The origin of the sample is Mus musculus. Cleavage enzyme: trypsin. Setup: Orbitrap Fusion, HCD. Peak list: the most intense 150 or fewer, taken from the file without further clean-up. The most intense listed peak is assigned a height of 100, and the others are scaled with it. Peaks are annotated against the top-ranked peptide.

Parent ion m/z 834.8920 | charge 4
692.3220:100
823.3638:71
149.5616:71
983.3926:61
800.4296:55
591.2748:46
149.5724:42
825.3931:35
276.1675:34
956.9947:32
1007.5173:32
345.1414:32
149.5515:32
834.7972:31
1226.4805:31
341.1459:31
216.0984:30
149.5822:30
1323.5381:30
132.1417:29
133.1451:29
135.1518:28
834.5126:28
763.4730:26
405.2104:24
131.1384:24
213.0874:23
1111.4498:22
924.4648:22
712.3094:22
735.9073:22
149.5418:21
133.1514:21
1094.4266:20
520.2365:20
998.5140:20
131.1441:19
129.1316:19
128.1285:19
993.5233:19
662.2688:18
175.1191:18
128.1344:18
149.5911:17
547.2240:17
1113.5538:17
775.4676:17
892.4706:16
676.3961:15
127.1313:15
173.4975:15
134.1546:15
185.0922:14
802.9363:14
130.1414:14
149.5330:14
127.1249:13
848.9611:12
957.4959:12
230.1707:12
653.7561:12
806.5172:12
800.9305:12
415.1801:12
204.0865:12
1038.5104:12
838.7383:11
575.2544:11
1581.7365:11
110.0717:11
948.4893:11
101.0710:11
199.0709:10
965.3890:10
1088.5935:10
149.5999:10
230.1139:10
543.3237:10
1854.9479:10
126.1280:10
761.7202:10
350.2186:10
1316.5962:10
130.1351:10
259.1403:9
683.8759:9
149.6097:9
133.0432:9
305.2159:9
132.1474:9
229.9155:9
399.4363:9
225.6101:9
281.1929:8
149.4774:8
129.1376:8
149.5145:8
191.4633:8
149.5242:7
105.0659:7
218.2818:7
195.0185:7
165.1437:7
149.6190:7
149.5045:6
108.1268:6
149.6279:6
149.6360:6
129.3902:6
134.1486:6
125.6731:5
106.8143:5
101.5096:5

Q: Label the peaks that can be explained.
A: 175.12 is y1+ | 276.17 is y2+ | 405.21 is y3+ | 520.24 is y4+ | 591.27 is y5+ | 692.32 is y6+ | 823.36 is y7+ | 983.39 is y8+ | 1111.45 is y9+ | 1226.48 is y10+ | 1323.54 is y11+ | 662.27 is y11++ | 216.10 is b2+ | 345.14 is b3+ | 575.25 is b5+ | 712.31 is b6+ | 825.39 is b7+ | 924.46 is b8+ | 1038.51 is b9+ | 735.91 is b10++ | 800.43 is b11++ | 848.96 is b12++ | 892.47 is b13++ | 956.99 is b14++ | 1007.52 is b15++ | 1113.55 is b17++ | 838.74 is b19+++ | 1581.74 is b25++ | 259.14 is y2-NH3+ | 965.39 is y8-H2O+ | 1094.43 is y9-NH3+ | 547.22 is y9-H2O++ | 653.76 is y11-NH3++ | 199.07 is b2-NH3+ | 948.49 is b14-NH3++ | 998.51 is b15-H2O++ | 185.09 is internal PS | 213.09 is internal PD | 341.15 is internal PDQ | 350.22 is internal VHL | 415.18 is internal PSET | 676.40 is internal NK[+304.2071]E | 775.47 is internal VNK[+304.2071]E | 101.07 is imm(Q) | 110.07 is imm(H) | 133.04 is imm(C(cam)) | 305.22 is tag ion | 126.13 is tag reporter | 127.12 is tag reporter | 127.13 is tag reporter | 128.13 is tag reporter | 128.13 is tag reporter | 129.13 is tag reporter | 129.14 is tag reporter | 130.14 is tag reporter | 130.14 is tag reporter | 131.14 is tag reporter | 131.14 is tag reporter | 132.14 is tag reporter | 132.15 is tag reporter | 133.15 is tag reporter | 133.15 is tag reporter | 134.15 is tag reporter | 134.15 is tag reporter | 135.15 is tag reporter | 800.93 is b11++ 13C | 957.50 is b14++ 13C

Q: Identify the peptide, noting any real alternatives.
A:
#1 SQEMVHLVNK[+304.2071]EPSETPDQC[+57.0215]MTADETR: 0.99

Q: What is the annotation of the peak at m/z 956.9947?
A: m/z 956.9947 = b14++; the first 14 residues (SQEMVHLVNKEPSE), charge 2+.